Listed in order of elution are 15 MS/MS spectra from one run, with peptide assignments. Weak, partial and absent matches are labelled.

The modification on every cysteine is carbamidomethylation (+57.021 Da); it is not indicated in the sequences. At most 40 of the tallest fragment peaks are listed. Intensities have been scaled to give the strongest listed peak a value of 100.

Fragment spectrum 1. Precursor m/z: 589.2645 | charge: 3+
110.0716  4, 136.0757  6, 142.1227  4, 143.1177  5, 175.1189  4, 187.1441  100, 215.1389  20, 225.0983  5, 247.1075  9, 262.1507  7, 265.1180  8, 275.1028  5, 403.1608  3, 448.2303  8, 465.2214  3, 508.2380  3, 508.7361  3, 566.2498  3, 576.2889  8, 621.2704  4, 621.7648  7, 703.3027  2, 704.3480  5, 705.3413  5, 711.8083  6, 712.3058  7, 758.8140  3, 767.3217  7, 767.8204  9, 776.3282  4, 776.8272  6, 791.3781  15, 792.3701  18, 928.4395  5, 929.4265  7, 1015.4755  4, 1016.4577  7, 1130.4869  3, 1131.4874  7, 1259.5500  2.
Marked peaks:
y1 +R 175.1189
y2 +S 262.1507
y3 +W 448.2303
y4 +Q 576.2889
y5 +Q[+0.9840] 705.3413
y6 +S 792.3701
y7 +H 929.4265
y7²⁺ 465.2214
y8 +S 1016.4577
y8²⁺ 508.7361
y9 +D 1131.4874
y9²⁺ 566.2498
y10 +Q 1259.5500
y11²⁺ +Y 711.8083
y12²⁺ +E 776.3282
b2 +TL 215.1389
y10-H2O²⁺ 621.2704
y10-NH3²⁺ 621.7648
y11-NH3²⁺ 703.3027
y12-H2O²⁺ 767.3217
y12-NH3²⁺ 767.8204
a2 187.1441
internal SH 225.0983
imm H 110.0716
imm Y 136.0757
y11²⁺ iso1 712.3058
y12²⁺ iso1 776.8272
Best hit: TLEYQDSHSQ[+0.9840]QWSR (95%)

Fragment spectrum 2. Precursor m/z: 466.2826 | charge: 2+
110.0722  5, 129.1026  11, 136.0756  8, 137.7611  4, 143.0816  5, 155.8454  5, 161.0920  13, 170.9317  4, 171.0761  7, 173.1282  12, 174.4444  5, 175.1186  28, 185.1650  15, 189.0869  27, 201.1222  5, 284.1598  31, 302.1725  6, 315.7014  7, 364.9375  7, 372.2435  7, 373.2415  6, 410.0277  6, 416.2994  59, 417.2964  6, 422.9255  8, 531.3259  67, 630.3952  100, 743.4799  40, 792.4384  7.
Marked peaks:
y1 +R 175.1186
y3 +KI 416.2994
y4 +D 531.3259
y5 +V 630.3952
y5²⁺ 315.7014
y6 +I 743.4799
y6²⁺ 372.2435
b2 +TS 189.0869
b3 +I 302.1725
b2-H2O 171.0761
b3-H2O 284.1598
a2 161.0920
internal SI-CO 173.1282
internal SI 201.1222
Best hit: TSIVDKIR (99%)

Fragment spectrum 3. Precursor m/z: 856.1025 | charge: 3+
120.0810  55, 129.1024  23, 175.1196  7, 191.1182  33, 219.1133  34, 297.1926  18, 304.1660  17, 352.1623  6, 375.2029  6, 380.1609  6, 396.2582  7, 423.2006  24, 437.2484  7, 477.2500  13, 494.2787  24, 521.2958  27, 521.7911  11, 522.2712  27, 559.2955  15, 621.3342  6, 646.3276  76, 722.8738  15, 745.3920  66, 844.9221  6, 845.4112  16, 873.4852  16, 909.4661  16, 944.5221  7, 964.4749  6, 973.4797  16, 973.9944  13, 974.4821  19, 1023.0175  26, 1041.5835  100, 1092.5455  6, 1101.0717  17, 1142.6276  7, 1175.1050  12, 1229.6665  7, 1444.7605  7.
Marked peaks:
y1 +R 175.1196
y5 559.2955
y6 +S 646.3276
y7 +V 745.3920
y8 +K 873.4852
y8²⁺ 437.2484
y9 +A 944.5221
y10 +P 1041.5835
y10²⁺ 521.2958
y11 +T 1142.6276
y12 +S 1229.6665
y14 +SQ 1444.7605
y14²⁺ 722.8738
y16²⁺ +ED 844.9221
y18²⁺ +EK 973.4797
y19²⁺ +V 1023.0175
y21²⁺ +GV 1101.0717
b2 +AF 219.1133
b4 +FG 423.2006
b5 +V 522.2712
b6 +V 621.3342
y18-H2O²⁺ 964.4749
y21-NH3²⁺ 1092.5455
a2 191.1182
a5 494.2787
internal PAK 297.1926
internal FGV 304.1660
internal PAKV 396.2582
imm F 120.0810
Best hit: AFFGVVEKEDSQSTPAKVSAQGQR (99%)

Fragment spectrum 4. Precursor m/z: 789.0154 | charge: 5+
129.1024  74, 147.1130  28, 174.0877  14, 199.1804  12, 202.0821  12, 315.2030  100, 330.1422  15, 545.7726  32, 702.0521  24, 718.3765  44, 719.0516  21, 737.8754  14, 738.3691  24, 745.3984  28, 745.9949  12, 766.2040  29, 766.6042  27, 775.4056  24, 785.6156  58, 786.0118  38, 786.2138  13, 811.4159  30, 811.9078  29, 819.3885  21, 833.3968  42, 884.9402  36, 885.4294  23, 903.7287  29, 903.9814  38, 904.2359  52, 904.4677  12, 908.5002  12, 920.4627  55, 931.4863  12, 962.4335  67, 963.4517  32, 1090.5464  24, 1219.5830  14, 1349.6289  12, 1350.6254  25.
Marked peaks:
y1 +K 147.1130
y3 +PA 315.2030
y7 718.3765
y8 +D 833.3968
y9 +E 962.4335
y10 +K 1090.5464
y10²⁺ 545.7726
y11 +E 1219.5830
y14²⁺ +GVV 737.8754
y15²⁺ +F 811.4159
y16²⁺ +F 884.9402
y17²⁺ +A 920.4627
y35⁵⁺ 766.2040
b2 +NS 202.0821
b3 +Q 330.1422
y1-H2O 129.1024
a2 174.0877
precursor-NH3⁵⁺ 785.6156
Best hit: NSQSSEKAINLGKKKSSWKAFFGVVEKEDSQSTPAK (90%)

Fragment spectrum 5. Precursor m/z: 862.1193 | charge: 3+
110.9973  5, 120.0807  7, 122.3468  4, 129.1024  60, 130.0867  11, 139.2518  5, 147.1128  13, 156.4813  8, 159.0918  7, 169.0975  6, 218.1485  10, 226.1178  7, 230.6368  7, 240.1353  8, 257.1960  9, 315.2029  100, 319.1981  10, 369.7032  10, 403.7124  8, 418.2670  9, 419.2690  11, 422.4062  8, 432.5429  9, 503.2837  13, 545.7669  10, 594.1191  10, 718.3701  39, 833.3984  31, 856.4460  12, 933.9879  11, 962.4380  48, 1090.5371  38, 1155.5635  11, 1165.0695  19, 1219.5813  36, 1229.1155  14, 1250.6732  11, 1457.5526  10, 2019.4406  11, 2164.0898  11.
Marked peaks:
y1 +K 147.1128
y2 +A 218.1485
y3 +P 315.2029
y5 +ST 503.2837
y7 +SQ 718.3701
y8 +D 833.3984
y9 +E 962.4380
y10 +K 1090.5371
y10²⁺ 545.7669
y11 +E 1219.5813
b2 +KK 257.1960
b2²⁺ 129.1024
b16²⁺ 933.9879
y1-NH3 130.0867
y21-H2O²⁺ 1155.5635
precursor-NH3³⁺ 856.4460
internal PA 169.0975
imm F 120.0807
imm W 159.0918
Best hit: KKSSWKAFFGVVEKEDSQSTPAK (90%)

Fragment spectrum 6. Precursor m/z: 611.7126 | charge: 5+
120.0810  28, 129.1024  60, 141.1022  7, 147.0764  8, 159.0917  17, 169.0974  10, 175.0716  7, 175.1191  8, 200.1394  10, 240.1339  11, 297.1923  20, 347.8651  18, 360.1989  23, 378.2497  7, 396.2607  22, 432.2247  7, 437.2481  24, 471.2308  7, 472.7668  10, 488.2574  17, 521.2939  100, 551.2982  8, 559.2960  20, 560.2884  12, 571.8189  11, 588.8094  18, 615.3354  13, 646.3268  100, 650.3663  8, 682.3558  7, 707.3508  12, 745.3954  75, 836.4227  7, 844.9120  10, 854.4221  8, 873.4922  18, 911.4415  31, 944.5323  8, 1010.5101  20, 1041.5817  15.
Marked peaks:
y1 +R 175.1191
y3 +GQ 360.1989
y4 +Q 488.2574
y5 +A 559.2960
y6 +S 646.3268
y7 +V 745.3954
y8 +K 873.4922
y8²⁺ 437.2481
y9 +A 944.5323
y9²⁺ 472.7668
y10 +P 1041.5817
y10²⁺ 521.2939
y10³⁺ 347.8651
y11²⁺ +T 571.8189
y12²⁺ +S 615.3354
y16²⁺ 844.9120
b2 +SS 175.0716
b5 +WKA 560.2884
b6 +F 707.3508
b7 +F 854.4221
b8 +G 911.4415
b9 +V 1010.5101
b4-H2O 471.2308
a2 147.0764
internal PA-CO 141.1022
internal PA 169.0974
internal KA 200.1394
internal PAK 297.1923
internal PAKV 396.2607
imm F 120.0810
imm W 159.0917
Best hit: SSWKAFFGVVEKEDSQSTPAKVSAQGQR (99%)

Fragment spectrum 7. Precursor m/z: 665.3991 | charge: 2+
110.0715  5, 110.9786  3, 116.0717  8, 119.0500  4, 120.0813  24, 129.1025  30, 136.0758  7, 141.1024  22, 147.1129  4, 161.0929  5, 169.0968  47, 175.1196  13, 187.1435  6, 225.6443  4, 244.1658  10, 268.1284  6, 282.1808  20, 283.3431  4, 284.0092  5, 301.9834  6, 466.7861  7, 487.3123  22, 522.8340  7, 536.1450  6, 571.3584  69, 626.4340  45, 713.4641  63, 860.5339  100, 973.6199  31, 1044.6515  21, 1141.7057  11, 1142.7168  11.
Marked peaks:
y1 +R 175.1196
y5 626.4340
y6 +S 713.4641
y7 +F 860.5339
y8 +L 973.6199
y8²⁺ 487.3123
y9 +A 1044.6515
y9²⁺ 522.8340
y10 +P 1141.7057
y10²⁺ 571.3584
b3-H2O 268.1284
a2 161.0929
internal PA-CO 141.1024
internal PA 169.0968
internal PAL 282.1808
imm F 120.0813
y10 iso1 1142.7168
Best hit: STPALFSPKLLR (99%)

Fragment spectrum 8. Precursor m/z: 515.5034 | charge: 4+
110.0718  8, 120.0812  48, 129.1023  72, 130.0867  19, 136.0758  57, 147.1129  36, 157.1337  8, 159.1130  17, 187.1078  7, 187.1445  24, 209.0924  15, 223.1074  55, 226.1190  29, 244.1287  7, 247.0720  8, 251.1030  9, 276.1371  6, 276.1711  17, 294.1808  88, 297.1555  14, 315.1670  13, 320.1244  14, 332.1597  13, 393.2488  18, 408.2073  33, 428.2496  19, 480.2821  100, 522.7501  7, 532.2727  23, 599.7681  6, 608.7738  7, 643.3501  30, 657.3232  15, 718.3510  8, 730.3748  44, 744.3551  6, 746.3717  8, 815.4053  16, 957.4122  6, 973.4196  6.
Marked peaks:
y1 +K 147.1129
y2 +F 294.1808
y3 +V 393.2488
y4 +S 480.2821
y5 +Y 643.3501
y6 +S 730.3748
b2 +DK 244.1287
b3 +A 315.1670
b4 +L 428.2496
b9²⁺ 522.7501
b11²⁺ +DG 608.7738
y1-H2O 129.1023
y1-NH3 130.0867
y2-H2O 276.1711
b2-H2O 226.1190
b3-H2O 297.1555
b11-H2O²⁺ 599.7681
internal SV-CO 159.1130
internal SV 187.1078
internal SY-CO 223.1074
internal SY 251.1030
imm H 110.0718
imm F 120.0812
imm Y 136.0758
Best hit: DKALM[+15.9949]GHFQDGLSYSVFK (99%)

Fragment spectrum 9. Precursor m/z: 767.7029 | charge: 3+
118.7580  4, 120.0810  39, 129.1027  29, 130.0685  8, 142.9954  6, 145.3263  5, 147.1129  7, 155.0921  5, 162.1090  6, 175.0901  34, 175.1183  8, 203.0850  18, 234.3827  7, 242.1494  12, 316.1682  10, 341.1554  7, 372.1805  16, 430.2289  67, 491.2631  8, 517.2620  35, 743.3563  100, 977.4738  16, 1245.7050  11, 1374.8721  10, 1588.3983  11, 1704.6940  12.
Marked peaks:
y1 +K 147.1129
y4 +PGE 430.2289
y5 +S 517.2620
y7 +PE 743.3563
y7²⁺ 372.1805
b2 +MA 203.0850
b3 +I 316.1682
y1-H2O 129.1027
y2-NH3²⁺ 130.0685
a2 175.0901
internal IQ 242.1494
imm F 120.0810
Best hit: MAIQVDKFNFESFPESPGEK picked at isotope +1 (90%)

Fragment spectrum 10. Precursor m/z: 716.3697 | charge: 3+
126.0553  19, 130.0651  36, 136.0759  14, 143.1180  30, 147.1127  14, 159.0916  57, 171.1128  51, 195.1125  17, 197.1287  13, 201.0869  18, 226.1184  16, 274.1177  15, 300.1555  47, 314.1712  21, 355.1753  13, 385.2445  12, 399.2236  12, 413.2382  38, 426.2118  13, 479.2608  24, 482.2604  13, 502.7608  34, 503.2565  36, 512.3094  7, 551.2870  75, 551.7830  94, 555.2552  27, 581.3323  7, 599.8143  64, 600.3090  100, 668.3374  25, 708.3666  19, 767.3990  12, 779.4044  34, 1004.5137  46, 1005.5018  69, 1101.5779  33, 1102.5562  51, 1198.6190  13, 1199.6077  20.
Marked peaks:
y1 +K 147.1127
y5 479.2608
y7 +TQ 708.3666
y8 +A 779.4044
y10 +PQ 1004.5137
y10²⁺ 502.7608
y11 +P 1101.5779
y11²⁺ 551.2870
y12 +P 1198.6190
y12²⁺ 599.8143
b2 +VA 171.1128
b3 +E 300.1555
b4 +I 413.2382
b5 +V 512.3094
a2 143.1180
a4 385.2445
internal PP 195.1125
internal AE 201.0869
internal PQ 226.1184
internal SW 274.1177
internal AEI 314.1712
imm Y 136.0759
imm W 159.0916
Best hit: VAEIVYSWPPPQATQAGGFK picked at isotope +1 (85%) / VAEIVYSWPPPQ[+0.9840]ATQAGGFK (5%)
A deamidated peptide is hard to tell from a heavier isotope of the unmodified one.

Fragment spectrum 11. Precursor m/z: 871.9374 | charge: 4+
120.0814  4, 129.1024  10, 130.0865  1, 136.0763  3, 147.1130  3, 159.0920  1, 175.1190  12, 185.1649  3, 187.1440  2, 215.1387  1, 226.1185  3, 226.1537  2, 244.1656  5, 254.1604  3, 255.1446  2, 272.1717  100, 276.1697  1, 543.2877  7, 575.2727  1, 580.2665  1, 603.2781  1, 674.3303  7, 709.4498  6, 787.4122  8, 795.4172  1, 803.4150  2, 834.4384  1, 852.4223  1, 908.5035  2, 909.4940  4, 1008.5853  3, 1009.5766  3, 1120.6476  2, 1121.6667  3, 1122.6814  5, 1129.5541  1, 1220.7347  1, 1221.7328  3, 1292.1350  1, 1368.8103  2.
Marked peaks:
y1 +R 175.1190
y2 +P 272.1717
y5 +GVD 543.2877
y6 +M 674.3303
y7 +L 787.4122
b10²⁺ 580.2665
y2-H2O 254.1604
y2-NH3 255.1446
b2-H2O 226.1185
internal TI-CO 187.1440
internal TI 215.1387
internal FK 276.1697
imm F 120.0814
imm Y 136.0763
Best hit: DKALM[+15.9949]GHFQDGLSYSVFKTITDQVLMGVDPR (60%)

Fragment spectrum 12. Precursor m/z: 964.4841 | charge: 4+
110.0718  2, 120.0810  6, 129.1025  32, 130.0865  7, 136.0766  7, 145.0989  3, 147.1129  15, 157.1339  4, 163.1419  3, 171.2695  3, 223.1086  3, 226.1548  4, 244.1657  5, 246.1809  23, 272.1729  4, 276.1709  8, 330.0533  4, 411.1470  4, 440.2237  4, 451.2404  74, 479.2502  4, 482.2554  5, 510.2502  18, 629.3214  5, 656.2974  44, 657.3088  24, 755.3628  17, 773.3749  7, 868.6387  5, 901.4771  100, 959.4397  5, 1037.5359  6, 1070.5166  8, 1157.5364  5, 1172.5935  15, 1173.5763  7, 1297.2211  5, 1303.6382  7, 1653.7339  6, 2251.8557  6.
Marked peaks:
y1 +K 147.1129
y2 +V 246.1809
y8 901.4771
y8²⁺ 451.2404
y11 +GVD 1172.5935
y12 +M 1303.6382
y19²⁺ 1037.5359
b5 510.2502
b6 +F 657.3088
b10 1070.5166
b11 +S 1157.5364
y1-H2O 129.1025
y1-NH3 130.0865
a2 157.1339
a5 482.2554
a6 629.3214
internal FK 276.1709
internal PRGE 440.2237
internal PRGESE 656.2974
imm H 110.0718
imm F 120.0810
imm Y 136.0766
Best hit: ALMGHFQDGLSYSVFKTITDQVLMGVDPRGESEVK (90%)

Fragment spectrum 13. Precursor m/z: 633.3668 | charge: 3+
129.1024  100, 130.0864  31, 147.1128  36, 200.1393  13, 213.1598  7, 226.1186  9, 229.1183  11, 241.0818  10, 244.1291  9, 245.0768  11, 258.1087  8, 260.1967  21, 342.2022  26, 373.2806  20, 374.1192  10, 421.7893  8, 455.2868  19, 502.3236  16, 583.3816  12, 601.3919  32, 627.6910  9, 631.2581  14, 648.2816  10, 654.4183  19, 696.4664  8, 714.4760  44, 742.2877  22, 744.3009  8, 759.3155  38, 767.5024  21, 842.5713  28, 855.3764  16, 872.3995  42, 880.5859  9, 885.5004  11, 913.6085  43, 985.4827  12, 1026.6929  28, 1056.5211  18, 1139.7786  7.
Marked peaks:
y1 +K 147.1128
y2 +L 260.1967
y3 +L 373.2806
y4 +E 502.3236
y5 +V 601.3919
y6 +I 714.4760
y7 +K 842.5713
y7²⁺ 421.7893
y8 +A 913.6085
y9 +L 1026.6929
y10 +I 1139.7786
y15²⁺ 885.5004
b2 +KD 244.1291
b5 +EEE 631.2581
b6 +Q 759.3155
b7 +I 872.3995
b8 +L 985.4827
b9 +A 1056.5211
y1-H2O 129.1024
y1-NH3 130.0864
y5-H2O 583.3816
y6-H2O 696.4664
b2-H2O 226.1186
b6-NH3 742.2877
b7-NH3 855.3764
precursor-NH3³⁺ 627.6910
internal AK 200.1393
internal IV 213.1598
internal VE 229.1183
internal DE 245.0768
internal EQ 258.1087
internal IVE 342.2022
internal DEE 374.1192
internal IVEL 455.2868
Best hit: KDEEEQILAKIVELLK (99%)

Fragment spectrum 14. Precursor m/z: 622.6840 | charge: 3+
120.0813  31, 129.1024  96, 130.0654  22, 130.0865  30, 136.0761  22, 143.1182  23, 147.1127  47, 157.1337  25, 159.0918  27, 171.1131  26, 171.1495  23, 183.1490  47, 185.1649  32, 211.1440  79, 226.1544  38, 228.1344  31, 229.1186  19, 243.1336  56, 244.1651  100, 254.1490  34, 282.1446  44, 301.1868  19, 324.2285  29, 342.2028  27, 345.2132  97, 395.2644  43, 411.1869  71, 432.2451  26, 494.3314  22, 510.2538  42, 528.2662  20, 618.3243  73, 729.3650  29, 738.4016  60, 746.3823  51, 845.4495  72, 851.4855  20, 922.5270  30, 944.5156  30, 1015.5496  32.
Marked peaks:
y1 +K 147.1127
y2 +P 244.1651
y3 +T 345.2132
y4 +S 432.2451
y5 +W 618.3243
y6 +Q 746.3823
y7 +V 845.4495
y8 +V 944.5156
y9 +A 1015.5496
b5 528.2662
b7 +PL 738.4016
b8 +I 851.4855
b9 +A 922.5270
y1-H2O 129.1024
y1-NH3 130.0865
y2-H2O 226.1544
b3-H2O 282.1446
b4-H2O 411.1869
b5-H2O 510.2538
internal GL-CO 143.1182
internal GL 171.1131
internal PL-CO 183.1490
internal PL 211.1440
internal VQ 228.1344
internal EV 229.1186
internal LE 243.1336
internal PLI 324.2285
internal LEV 342.2028
internal PLIA 395.2644
internal PLIAV 494.3314
imm W 159.0918
Best hit: EGLEVPLIAVVQWSTPK (99%)

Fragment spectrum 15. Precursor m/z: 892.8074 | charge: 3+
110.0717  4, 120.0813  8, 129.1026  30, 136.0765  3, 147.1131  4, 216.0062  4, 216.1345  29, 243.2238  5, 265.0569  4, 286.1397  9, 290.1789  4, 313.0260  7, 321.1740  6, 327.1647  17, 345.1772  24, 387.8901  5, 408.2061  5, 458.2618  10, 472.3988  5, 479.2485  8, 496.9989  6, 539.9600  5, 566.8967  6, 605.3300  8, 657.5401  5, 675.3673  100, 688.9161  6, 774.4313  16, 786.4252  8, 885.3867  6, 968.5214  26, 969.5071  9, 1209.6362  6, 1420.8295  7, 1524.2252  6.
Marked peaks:
y1 +K 147.1131
y3 +SS 321.1740
y4 +S 408.2061
y5 +A 479.2485
y7 +PV 675.3673
y8 +V 774.4313
y10 +GH 968.5214
y12 +LQ 1209.6362
y15²⁺ +SFQ 786.4252
b2 +SK 216.1345
b3 +E 345.1772
b4 +I 458.2618
b5 +F 605.3300
y1-H2O 129.1026
b3-H2O 327.1647
imm H 110.0717
imm F 120.0813
Best hit: SKEIFVTEGLSFQLQGHVPVASSSK picked at isotope +1 (90%)

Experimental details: Species: Homo sapiens. Proteins were digested with trypsin. MS2 fragmentation method: HCD.